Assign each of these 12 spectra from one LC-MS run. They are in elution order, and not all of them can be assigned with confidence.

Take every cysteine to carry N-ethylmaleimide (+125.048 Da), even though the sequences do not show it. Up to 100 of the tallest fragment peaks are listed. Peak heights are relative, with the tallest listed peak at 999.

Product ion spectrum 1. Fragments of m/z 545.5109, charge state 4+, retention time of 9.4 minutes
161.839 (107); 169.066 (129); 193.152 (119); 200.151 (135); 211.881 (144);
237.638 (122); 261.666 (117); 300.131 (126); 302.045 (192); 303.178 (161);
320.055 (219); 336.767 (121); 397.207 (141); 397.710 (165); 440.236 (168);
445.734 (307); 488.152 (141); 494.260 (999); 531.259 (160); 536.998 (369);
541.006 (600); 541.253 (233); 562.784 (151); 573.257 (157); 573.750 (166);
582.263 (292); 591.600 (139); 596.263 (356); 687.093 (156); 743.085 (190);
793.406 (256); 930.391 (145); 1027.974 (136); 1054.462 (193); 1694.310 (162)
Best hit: unknown

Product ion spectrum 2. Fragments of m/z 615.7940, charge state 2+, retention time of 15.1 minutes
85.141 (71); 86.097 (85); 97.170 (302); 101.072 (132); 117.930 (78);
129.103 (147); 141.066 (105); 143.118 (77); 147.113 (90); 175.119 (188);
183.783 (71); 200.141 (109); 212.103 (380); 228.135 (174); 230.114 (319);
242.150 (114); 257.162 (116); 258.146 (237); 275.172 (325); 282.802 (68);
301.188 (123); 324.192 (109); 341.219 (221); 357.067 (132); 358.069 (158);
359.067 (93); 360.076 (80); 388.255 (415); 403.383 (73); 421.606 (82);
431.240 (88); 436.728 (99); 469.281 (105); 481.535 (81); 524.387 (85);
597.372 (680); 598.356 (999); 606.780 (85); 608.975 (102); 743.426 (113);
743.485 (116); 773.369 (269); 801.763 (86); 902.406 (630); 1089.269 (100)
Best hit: ASAVENNNANAR
Conf.: good
Not ruled out: -
Interpreted peaks: 175.119 = y1 | 431.240 = y4 | 773.369 = y7 | 902.406 = y8 | 230.114 = b3 | 141.066 = b2-H2O | 212.103 = b3-H2O | 258.146 = int. SAV

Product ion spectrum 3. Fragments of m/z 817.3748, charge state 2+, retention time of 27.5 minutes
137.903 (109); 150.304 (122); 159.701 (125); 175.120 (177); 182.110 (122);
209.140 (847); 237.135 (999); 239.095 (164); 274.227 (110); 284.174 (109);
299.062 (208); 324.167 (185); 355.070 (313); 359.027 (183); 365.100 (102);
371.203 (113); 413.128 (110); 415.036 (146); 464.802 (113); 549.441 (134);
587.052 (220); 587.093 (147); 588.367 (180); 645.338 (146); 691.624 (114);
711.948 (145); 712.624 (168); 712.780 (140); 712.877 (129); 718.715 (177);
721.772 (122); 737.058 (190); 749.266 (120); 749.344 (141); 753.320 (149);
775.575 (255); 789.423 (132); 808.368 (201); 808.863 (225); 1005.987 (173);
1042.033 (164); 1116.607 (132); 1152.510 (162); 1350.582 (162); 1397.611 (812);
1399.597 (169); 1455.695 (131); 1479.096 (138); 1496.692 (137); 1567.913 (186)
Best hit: HVSSASQANYSMSHK
Conf.: good
Not ruled out: -
Interpreted peaks: 284.174 = y2 | 371.203 = y3 | 1152.510 = y10 | 1397.611 = y13 | 1496.692 = y14 | 237.135 = b2 | 324.167 = b3 | 1350.582 = b13 | 209.140 = a2 | 808.368 = parent-H2O++ | 808.863 = parent-NH3++

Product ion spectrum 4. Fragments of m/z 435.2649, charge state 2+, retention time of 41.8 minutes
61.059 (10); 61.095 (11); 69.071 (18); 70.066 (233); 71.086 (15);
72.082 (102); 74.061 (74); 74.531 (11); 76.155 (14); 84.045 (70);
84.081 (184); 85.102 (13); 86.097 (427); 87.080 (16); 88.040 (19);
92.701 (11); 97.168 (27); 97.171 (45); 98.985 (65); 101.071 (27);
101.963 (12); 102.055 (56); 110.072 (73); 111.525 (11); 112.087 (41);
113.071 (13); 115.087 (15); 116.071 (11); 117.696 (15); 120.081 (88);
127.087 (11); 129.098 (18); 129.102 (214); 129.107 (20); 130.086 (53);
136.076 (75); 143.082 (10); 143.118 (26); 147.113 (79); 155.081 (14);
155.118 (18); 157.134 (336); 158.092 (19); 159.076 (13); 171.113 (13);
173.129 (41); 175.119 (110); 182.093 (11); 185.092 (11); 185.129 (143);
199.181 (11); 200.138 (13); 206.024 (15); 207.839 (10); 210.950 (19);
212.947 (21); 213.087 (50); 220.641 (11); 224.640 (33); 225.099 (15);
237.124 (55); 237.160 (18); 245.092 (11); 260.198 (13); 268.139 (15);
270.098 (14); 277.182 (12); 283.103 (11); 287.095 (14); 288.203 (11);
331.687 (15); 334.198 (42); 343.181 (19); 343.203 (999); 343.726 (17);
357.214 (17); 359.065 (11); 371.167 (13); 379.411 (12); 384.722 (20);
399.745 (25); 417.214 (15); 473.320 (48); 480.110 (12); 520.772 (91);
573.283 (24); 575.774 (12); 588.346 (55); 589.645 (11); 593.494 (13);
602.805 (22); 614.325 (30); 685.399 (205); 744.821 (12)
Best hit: ALPDAVKR
Conf.: tentative
Not ruled out: -
Interpreted peaks: 175.119 = y1 | 473.320 = y4 | 237.160 = y4++ | 588.346 = y5 | 685.399 = y6 | 343.203 = y6++ | 399.745 = y7++ | 185.129 = b2 | 158.092 = y1-NH3 | 334.198 = y6-H2O++ | 157.134 = a2 | 143.118 = int. AV-CO | 171.113 = int. AV | 185.092 = int. PD-CO | 213.087 = int. PD | 70.066 = imm(P) | 72.082 = imm(V) | 84.081 = imm(K-NH3) | 86.097 = imm(L/I) | 88.040 = imm(D) | 112.087 = imm(R-NH3)

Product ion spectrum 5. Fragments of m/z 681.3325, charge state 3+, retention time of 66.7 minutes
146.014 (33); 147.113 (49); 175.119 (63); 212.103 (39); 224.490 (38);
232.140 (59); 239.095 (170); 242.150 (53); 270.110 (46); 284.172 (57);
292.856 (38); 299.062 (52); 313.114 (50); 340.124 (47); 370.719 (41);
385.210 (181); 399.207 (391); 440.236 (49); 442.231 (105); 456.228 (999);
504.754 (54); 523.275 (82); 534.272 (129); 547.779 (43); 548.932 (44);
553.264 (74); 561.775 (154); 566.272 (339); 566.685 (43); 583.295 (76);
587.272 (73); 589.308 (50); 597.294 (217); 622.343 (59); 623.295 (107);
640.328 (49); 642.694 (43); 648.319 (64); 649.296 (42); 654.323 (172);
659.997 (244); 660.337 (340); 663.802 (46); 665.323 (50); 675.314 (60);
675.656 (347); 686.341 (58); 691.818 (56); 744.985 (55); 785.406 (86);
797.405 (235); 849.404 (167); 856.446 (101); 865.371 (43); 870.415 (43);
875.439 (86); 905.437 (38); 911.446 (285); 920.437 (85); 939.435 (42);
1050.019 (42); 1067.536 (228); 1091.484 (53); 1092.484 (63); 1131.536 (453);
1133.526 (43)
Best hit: FRGVEAHNPNAYVM(ox)HAGR
Conf.: firm
Not ruled out: -
Interpreted peaks: 175.119 = y1 | 232.140 = y2 | 440.236 = y4 | 587.272 = y5 | 686.341 = y6 | 849.404 = y7 | 920.437 = y8 | 1131.536 = y10 | 566.272 = y10++ | 623.295 = y11++ | 691.818 = y12++ | 589.308 = b5 | 797.405 = b7 | 399.207 = b7++ | 911.446 = b8 | 456.228 = b8++ | 504.754 = b9++ | 561.775 = b10++ | 597.294 = b11++ | 870.415 = b15++ | 523.275 = y5-CH4SO | 622.343 = y6-CH4SO | 785.406 = y7-CH4SO | 856.446 = y8-CH4SO | 1067.536 = y10-CH4SO | 534.272 = y10-CH4SO++ | 553.264 = b10-NH3++ | 659.997 = parent-CH4SO+++ | 675.656 = parent-NH3+++ | 212.103 = int. NP | 660.337 = parent-CH4SO+++ M+1

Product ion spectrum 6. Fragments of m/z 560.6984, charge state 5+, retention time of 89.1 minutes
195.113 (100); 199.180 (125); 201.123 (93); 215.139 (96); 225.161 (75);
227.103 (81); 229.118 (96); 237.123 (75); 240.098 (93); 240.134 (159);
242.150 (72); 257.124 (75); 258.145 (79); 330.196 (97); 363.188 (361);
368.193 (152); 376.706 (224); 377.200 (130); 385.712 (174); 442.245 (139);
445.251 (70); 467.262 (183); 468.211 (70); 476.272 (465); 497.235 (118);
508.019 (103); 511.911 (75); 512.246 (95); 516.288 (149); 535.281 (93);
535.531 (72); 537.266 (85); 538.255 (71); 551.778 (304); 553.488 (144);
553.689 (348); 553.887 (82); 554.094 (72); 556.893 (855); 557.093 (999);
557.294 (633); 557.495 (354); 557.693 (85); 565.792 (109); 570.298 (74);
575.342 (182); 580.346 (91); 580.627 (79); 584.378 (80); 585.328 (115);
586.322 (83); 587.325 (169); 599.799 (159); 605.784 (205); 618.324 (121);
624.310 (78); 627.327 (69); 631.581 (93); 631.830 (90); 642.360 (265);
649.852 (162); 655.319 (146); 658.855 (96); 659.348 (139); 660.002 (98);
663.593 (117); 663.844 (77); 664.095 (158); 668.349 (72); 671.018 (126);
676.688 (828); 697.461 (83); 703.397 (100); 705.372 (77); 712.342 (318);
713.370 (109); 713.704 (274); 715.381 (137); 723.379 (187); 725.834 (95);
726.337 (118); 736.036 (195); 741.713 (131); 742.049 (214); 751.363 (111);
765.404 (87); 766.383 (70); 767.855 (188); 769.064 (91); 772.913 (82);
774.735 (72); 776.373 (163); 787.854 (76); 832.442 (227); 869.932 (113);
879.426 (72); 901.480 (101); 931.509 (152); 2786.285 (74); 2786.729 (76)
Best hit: no confident match

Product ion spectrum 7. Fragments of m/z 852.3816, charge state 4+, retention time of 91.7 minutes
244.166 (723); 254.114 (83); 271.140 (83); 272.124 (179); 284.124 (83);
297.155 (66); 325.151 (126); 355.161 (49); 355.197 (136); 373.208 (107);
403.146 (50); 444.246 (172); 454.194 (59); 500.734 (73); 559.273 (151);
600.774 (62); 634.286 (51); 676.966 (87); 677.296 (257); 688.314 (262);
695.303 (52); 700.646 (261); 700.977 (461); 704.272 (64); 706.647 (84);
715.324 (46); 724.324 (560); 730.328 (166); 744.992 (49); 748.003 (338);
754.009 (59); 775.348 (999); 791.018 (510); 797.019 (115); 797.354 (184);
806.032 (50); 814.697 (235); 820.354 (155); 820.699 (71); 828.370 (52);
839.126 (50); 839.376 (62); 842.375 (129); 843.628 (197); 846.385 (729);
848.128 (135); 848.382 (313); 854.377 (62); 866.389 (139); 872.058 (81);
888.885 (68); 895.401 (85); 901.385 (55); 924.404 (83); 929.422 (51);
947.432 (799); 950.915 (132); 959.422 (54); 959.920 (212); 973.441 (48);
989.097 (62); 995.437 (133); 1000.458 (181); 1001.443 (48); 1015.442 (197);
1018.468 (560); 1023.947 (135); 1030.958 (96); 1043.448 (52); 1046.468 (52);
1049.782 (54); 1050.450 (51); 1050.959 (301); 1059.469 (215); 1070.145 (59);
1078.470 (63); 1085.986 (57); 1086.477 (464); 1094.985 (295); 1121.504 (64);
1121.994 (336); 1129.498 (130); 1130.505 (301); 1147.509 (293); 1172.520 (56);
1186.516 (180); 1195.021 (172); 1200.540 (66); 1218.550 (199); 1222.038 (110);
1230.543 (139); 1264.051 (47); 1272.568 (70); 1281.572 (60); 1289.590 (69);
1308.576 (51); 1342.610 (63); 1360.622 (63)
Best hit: QAAAEENQEHKEHMGQVEAAAEATASEDAEPK
Conf.: firm
Not ruled out: -
Interpreted peaks: 244.166 = y2 | 373.208 = y3 | 444.246 = y4 | 559.273 = y5 | 688.314 = y6 | 775.348 = y7 | 846.385 = y8 | 947.432 = y9 | 1018.468 = y10 | 1147.509 = y11 | 1218.550 = y12 | 1289.590 = y13 | 1360.622 = y14 | 1085.986 = y21++ | 724.324 = y21+++ | 271.140 = b3 | 959.422 = b17++ | 1023.947 = b18++ | 1059.469 = b19++ | 706.647 = b19+++ | 1094.985 = b20++ | 730.328 = b20+++ | 1130.505 = b21++ | 754.009 = b21+++ | 1195.021 = b22++ | 797.019 = b22+++ | 1230.543 = b23++ | 820.699 = b23+++ | 854.377 = b24+++ | 355.197 = y3-H2O | 828.370 = y8-H2O | 929.422 = y9-H2O | 1000.458 = y10-H2O | 1001.443 = y10-NH3 | 500.734 = y10-H2O++ | 1129.498 = y11-H2O | 1200.540 = y12-H2O | 600.774 = y12-H2O++ | 1272.568 = y13-NH3 | 1342.610 = y14-H2O | 254.114 = b3-NH3 | 325.151 = b4-NH3 | 454.194 = b5-NH3 | 901.385 = b16-NH3++ | 950.915 = b17-NH3++ | 1015.442 = b18-NH3++ | 1050.959 = b19-NH3++ | 1086.477 = b20-NH3++ | 1121.504 = b21-H2O++ | 1121.994 = b21-NH3++ | 1186.516 = b22-NH3++ | 1222.038 = b23-NH3++ | 848.128 = parent-NH3++++ | 272.124 = int. AAE | 403.146 = int. ASED | 797.354 = b22+++ M+1 | 848.382 = parent-NH3++++ M+1

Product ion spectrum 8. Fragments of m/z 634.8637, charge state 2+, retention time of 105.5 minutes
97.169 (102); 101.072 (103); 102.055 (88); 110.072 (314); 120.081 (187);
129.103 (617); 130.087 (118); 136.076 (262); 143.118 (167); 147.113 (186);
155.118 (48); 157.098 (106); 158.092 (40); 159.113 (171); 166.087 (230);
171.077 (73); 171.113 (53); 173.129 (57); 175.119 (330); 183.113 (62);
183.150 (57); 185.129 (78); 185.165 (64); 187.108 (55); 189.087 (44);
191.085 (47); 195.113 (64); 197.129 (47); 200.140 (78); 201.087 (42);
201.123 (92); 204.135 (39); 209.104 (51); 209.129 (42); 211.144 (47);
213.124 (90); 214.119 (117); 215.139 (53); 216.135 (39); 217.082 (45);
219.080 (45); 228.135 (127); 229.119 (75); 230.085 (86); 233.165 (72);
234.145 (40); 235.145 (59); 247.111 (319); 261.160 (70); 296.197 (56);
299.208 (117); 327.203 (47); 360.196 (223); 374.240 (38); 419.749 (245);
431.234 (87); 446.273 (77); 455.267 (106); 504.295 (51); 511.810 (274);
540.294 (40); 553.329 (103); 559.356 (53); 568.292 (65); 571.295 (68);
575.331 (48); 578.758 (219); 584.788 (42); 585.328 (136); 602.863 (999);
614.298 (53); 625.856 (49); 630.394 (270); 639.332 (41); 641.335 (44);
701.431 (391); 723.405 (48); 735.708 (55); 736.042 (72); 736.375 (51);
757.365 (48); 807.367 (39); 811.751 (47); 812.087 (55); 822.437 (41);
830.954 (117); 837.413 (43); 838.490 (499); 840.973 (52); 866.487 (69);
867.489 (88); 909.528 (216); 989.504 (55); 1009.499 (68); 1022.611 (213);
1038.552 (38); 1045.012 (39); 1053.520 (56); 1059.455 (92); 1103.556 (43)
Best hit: not identified

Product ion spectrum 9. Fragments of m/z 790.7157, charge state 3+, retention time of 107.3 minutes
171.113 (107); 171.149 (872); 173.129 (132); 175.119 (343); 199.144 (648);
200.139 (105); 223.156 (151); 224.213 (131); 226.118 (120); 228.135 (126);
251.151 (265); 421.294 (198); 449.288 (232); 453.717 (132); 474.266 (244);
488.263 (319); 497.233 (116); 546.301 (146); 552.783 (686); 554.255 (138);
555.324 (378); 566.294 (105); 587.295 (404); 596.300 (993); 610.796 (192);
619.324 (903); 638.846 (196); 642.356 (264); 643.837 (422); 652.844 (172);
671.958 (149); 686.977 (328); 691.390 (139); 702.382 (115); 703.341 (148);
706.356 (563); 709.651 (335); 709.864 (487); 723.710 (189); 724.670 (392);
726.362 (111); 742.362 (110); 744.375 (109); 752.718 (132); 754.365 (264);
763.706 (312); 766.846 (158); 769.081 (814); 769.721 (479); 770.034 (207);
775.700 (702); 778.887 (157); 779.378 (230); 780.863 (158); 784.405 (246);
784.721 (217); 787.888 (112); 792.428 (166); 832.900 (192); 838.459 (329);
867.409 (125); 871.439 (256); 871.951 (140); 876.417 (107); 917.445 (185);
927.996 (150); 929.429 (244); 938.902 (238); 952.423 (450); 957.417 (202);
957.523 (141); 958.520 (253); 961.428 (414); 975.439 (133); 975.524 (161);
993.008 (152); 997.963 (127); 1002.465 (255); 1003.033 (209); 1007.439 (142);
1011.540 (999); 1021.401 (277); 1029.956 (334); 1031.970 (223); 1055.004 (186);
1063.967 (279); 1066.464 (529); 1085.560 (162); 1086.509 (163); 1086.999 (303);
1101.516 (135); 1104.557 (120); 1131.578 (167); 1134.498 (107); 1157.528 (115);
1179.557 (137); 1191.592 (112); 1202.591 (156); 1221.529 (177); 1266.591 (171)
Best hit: unassigned

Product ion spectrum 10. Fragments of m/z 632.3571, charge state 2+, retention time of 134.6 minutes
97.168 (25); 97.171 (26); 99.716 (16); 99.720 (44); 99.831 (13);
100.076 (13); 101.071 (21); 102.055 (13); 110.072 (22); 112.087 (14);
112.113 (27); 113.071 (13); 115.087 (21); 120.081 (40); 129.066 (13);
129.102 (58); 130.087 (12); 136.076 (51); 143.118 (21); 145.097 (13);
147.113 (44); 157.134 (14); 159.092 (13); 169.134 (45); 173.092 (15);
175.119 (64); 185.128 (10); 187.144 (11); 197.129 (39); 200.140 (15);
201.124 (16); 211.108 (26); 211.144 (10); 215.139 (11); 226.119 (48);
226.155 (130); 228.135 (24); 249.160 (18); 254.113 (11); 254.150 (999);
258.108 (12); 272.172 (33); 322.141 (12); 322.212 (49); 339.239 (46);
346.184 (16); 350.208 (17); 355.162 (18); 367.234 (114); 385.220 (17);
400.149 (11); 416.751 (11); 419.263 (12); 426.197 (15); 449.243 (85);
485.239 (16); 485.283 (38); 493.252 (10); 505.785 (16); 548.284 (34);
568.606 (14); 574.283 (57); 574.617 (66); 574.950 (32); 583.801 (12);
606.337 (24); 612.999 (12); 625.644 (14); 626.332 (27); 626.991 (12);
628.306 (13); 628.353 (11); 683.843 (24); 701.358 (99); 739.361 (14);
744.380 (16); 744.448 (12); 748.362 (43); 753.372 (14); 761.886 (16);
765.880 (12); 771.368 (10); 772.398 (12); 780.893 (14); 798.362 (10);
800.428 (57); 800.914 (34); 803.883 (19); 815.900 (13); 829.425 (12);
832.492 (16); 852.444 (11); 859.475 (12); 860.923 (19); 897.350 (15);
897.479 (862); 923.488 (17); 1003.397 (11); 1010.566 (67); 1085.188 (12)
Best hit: not identified

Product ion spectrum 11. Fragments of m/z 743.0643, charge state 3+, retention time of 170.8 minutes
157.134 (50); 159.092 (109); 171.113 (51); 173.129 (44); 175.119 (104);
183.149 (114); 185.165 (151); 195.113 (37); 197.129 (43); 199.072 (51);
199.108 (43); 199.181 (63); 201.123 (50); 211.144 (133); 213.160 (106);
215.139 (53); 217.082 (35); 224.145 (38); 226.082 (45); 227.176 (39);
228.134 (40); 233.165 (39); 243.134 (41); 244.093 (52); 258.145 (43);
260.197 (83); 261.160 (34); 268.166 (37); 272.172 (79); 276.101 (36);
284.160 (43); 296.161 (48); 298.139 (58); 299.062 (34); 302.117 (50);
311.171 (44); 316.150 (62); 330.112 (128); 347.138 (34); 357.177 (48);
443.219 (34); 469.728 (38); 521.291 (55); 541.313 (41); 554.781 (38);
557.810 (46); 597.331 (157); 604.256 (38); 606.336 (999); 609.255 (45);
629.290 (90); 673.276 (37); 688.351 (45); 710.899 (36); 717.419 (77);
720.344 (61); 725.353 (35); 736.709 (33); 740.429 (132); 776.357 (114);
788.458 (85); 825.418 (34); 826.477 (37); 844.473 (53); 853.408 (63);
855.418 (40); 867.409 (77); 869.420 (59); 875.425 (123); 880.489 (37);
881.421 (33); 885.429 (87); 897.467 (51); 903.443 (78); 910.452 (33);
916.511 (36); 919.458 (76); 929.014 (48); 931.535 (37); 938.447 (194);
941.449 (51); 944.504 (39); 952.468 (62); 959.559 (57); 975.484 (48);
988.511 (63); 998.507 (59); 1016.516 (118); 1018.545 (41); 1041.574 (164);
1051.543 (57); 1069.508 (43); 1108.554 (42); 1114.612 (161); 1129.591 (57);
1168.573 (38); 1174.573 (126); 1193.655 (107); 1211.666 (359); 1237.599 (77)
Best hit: LVWAAM(ox)QSLPPTQATEQVLK
Conf.: firm
Not ruled out: -
Interpreted peaks: 260.197 = y2 | 717.419 = y6 | 788.458 = y7 | 916.511 = y8 | 1114.612 = y10 | 557.810 = y10++ | 1211.666 = y11 | 606.336 = y11++ | 213.160 = b2 | 541.313 = b5 | 688.351 = b6 | 903.443 = b8 | 1016.516 = b9 | 1193.655 = y11-H2O | 597.331 = y11-H2O++ | 885.429 = b8-H2O | 998.507 = b9-H2O | 185.165 = a2 | 296.161 = int. PPT | 347.138 = int. AM(ox)Q | 357.177 = int. EQV | 159.092 = imm(W)

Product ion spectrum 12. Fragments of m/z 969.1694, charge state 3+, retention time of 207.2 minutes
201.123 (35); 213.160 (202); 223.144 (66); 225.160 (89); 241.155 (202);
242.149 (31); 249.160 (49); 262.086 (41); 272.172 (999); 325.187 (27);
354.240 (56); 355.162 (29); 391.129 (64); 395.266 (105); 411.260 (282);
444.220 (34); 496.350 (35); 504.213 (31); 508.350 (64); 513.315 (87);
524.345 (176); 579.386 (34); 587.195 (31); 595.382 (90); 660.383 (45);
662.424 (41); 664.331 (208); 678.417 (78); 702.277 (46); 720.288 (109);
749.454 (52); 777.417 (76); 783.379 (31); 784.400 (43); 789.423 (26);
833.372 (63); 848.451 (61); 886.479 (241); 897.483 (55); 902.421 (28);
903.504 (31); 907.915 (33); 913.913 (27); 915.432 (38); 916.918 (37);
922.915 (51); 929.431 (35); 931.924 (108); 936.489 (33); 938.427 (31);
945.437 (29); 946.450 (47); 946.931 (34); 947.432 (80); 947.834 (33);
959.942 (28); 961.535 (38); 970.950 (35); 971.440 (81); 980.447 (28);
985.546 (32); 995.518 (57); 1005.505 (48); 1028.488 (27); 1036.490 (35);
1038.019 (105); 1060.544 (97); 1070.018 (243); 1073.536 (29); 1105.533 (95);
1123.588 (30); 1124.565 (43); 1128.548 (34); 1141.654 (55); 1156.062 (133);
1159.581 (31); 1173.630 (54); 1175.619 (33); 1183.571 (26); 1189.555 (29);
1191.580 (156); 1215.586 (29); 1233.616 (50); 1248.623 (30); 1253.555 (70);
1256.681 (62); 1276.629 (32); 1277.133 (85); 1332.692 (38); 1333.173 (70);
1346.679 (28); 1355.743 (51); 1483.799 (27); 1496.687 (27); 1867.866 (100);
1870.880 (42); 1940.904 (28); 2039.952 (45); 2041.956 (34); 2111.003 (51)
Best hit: no peptide assigned

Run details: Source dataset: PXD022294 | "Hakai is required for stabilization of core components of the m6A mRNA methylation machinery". Source species: Drosophila melanogaster. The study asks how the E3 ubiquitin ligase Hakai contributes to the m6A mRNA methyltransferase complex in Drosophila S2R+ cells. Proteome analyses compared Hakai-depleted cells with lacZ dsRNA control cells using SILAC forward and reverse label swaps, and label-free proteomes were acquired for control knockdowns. Conditions of this sample: strain: S2R+; material: cells; genotype: control knockdown (lacZ dsRNA). Proteins were subjected to digestion with trypsin. Which instrument and fragmentation? Q Exactive Plus and HCD.